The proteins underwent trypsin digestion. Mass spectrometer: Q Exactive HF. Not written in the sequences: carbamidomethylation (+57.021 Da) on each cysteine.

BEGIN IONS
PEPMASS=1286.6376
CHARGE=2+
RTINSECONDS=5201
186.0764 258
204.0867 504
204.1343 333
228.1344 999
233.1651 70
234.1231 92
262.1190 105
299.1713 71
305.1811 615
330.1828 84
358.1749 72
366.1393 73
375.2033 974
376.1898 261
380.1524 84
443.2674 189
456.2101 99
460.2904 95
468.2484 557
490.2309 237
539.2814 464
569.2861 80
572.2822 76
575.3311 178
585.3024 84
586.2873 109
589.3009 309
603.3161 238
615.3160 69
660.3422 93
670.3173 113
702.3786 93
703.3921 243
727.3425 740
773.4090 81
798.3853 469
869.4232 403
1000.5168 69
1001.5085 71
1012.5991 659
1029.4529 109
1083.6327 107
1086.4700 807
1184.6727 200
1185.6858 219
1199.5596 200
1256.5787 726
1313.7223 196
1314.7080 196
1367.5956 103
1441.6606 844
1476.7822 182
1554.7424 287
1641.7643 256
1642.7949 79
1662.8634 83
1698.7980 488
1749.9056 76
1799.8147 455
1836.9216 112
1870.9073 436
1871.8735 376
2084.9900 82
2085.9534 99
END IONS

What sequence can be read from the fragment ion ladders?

The neutral mass of the precursor (m/z 1286.6376, 2+) is 2571.261 Da.

y series, read from the C-terminus, starting from water plus a proton (19.018):
y2 204.1343: +185.1165 = tentatively G + K, order unknown
y3 305.1811: +101.0468 = T
y4 468.2484: +163.0673 = Y
y5 539.2814: +71.0330 = A
y6 670.3173: +131.0359 = M
y7 727.3425: +57.0252 = G
y8 798.3853: +71.0428 = A
y9 869.4232: +71.0379 = A
y10 1029.4529: +160.0297 = C(+57.02)
y11 1086.4700: +57.0171 = G
y12 1199.5596: +113.0896 = L/I
y13 1256.5787: +57.0191 = G
y15 1441.6606: +185.0819 = tentatively A + N, or G + Q, order unknown
y16 1554.7424: +113.0818 = L/I
y17 1641.7643: +87.0219 = S
y18 1698.7980: +57.0337 = G
y 2084.9900: +386.1920 = an unassigned stretch
Beyond the last y ion, up to the whole peptide (MH+): 487.28 = an unassigned stretch

Take a proton (1.007) as the start and read the b series from the N-terminus:
b2 228.1344: +227.1271 = tentatively A + R, or L/I + N, or Q + V, order unknown
b3 375.2033: +147.0689 = F
b5 603.3161: +228.1128 = tentatively D + L/I, or E + V, or M + P, order unknown
b6 702.3786: +99.0625 = V
b7 773.4090: +71.0304 = A

Joining the ladders at b 375.2033 and y 2084.9900: 113.08 = L/I
Joining the ladders at b 603.3161 and y 2084.9900: 115.03 = D
Joining the ladders at b 773.4090 and y 1698.7980: 101.07 = T

These steps get as far as [227.1271 Da]FLDVATGSL[185.0819 Da]GLGCAAGMAYT[185.1165 Da], leaving the gaps open. L is written for L/I.

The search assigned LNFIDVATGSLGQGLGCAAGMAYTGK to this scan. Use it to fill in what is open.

- LN: calculated 227.127, observed 227.1271
- GQ: calculated 185.080, observed 185.0819
- GK: calculated 185.116, observed 185.1165
The peptide's calculated mass is 2571.246 Da.

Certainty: 0.90
Identified fragments:
- b2, 228.1344
- b3, 375.2033
- y15, 1441.6606
- y11, 1086.4700
- y7, 727.3425
- y13, 1256.5787
- y3, 305.1811
- y4, 468.2484
- y18, 1698.7980
- y8, 798.3853
- y5, 539.2814
- y19, 1799.8147
- y20, 1870.9073
- y9, 869.4232
- y2, 204.1343
- y16, 1554.7424
- internal-FID, 376.1898
- y17, 1641.7643
- b5, 603.3161
- internal-NFID, 490.2309
- y12, 1199.5596
- y6, 670.3173
- y10, 1029.4529
- b5-NH3, 586.2873
- internal-NF, 262.1190
- y14-NH3, 1367.5956
- b6, 702.3786
- internal-NF-CO, 234.1231
- b5-H2O, 585.3024
- y22, 2084.9900
- b7, 773.4090
- b3-NH3, 358.1749
- b10-NH3, 1001.5085
- internal-LGQ, 299.1713
- b10-H2O, 1000.5168